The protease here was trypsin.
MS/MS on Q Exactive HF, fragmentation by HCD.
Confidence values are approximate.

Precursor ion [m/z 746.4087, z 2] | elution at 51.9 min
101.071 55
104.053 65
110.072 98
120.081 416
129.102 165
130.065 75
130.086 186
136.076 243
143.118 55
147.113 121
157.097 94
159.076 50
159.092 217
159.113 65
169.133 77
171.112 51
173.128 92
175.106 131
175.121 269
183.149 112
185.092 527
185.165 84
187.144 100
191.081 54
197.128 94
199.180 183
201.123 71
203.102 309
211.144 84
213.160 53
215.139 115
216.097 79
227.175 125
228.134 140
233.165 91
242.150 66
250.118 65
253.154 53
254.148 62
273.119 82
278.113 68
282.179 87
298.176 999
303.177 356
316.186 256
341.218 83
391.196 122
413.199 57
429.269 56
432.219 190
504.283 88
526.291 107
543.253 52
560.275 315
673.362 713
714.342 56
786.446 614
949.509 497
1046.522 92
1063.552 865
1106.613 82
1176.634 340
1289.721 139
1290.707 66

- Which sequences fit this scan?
  TTLLNYILQEQR
Certainty: firm

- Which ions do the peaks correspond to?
  101.071 -> imm. Q, 136.076 -> imm. Y, 175.106 -> a_2, 175.121 -> y_1, 185.092 -> b_2-H2O, 187.144 -> TL-CO internal, 197.128 -> TL-H2O internal, 199.180 -> LL-CO internal, 203.102 -> b_2, 215.139 -> TL internal, 227.175 -> LL internal, 228.134 -> LN internal, 242.150 -> LQ internal, 250.118 -> NY-CO internal, 278.113 -> NY internal, 298.176 -> b_3-H2O, 303.177 -> y_2, 316.186 -> b_3, 341.218 -> LLN internal, 391.196 -> LNY internal, 429.269 -> b_4, 432.219 -> y_3, 504.283 -> LLNY internal, 526.291 -> b_5-NH3, 543.253 -> y_4-NH3, 560.275 -> y_4, 673.362 -> y_5, 786.446 -> y_6, 949.509 -> y_7, 1046.522 -> y_8-NH3, 1063.552 -> y_8, 1176.634 -> y_9, 1289.721 -> y_10

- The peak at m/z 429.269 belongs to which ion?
  m/z: 429.269 | Ion: b_4 | Description: the first 4 residues (TTLL), charge 1+

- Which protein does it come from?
  CobW/HypB/UreG nucleotide-binding domain-containing protein (PCOR1329_LOCUS56747, A0ABN9VCF0, Prorocentrum cordatum), residues 131 to 142.

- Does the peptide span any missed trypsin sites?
  Missed sites: 0.